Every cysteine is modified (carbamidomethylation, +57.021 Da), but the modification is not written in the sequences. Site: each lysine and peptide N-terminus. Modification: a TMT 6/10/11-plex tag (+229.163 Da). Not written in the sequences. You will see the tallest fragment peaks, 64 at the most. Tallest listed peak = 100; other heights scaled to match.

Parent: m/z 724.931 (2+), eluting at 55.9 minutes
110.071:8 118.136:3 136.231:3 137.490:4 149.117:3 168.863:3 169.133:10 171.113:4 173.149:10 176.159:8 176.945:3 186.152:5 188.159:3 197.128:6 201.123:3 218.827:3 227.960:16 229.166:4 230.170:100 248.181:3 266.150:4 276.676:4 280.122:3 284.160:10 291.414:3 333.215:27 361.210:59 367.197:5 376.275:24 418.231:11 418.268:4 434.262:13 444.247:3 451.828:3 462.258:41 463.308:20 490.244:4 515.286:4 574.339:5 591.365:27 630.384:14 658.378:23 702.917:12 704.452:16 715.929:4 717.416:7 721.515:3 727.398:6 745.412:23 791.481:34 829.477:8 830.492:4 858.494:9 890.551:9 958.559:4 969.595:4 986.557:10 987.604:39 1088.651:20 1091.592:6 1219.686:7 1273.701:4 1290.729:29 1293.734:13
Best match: MTPVSIQSK, confident, 99%
Modified residues: only the fixed ones; Molecular formula: C58[13C]8H115N13[15N]2O18S; Monoisotopic mass: 1447.8474 Da; Intensity explained: 73%; Bonds covered: 8 of 8; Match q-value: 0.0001; Source protein: Protein ELYS homolog (Elys, Q9VWE6); Organism: Drosophila melanogaster
Marked peaks:
110.071 8 ?
118.136 3 ?
136.231 3 ?
137.490 4 ?
149.117 3 ?
168.863 3 ?
169.133 10 internal-PV-CO
171.113 4 ?
173.149 10 ?
176.159 8 ?
176.945 3 ?
186.152 5 ?
188.159 3 ?
197.128 6 internal-PV
201.123 3 internal-SI
218.827 3 ?
227.960 16 ?
229.166 4 ?
230.170 100 tag ion
248.181 3 ?
266.150 4 internal-PVS-H2O
276.676 4 ?
280.122 3 ?
284.160 10 internal-PVS
291.414 3 ?
333.215 27 a_1
361.210 59 b_1
367.197 5 ?
376.275 24 y_1
418.231 11 ?
418.268 4 ?
434.262 13 a_2
444.247 3 b_2-H2O
451.828 3 ?
462.258 41 b_2
463.308 20 y_2
490.244 4 ?
515.286 4 ?
574.339 5 y_3-NH3
591.365 27 y_3
630.384 14 a_4
658.378 23 b_4
702.917 12 ?
704.452 16 y_4
715.929 4 p-H2O++
717.416 7 a_5
721.515 3 ?
727.398 6 b_5-H2O
745.412 23 b_5
791.481 34 y_5
829.477 8 ?
830.492 4 ?
858.494 9 b_6
890.551 9 y_6
958.559 4 a_7
969.595 4 y_7-H2O
986.557 10 b_7
987.604 39 y_7
1088.651 20 y_8
1091.592 6 ?
1219.686 7 ?
1273.701 4 ?
1290.729 29 ?
1293.734 13 ?

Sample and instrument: Species sampled: Drosophila melanogaster. Experimental condition: material: embryos; time: 18-24 h after egg laying; extract: anti-HA immunoprecipitation; mixed conditions: BRWD3-HA IP and Oregon-R control IP, 3 replicates each. The digestion used trypsin. Instrument: Orbitrap Fusion; fragmentation: HCD.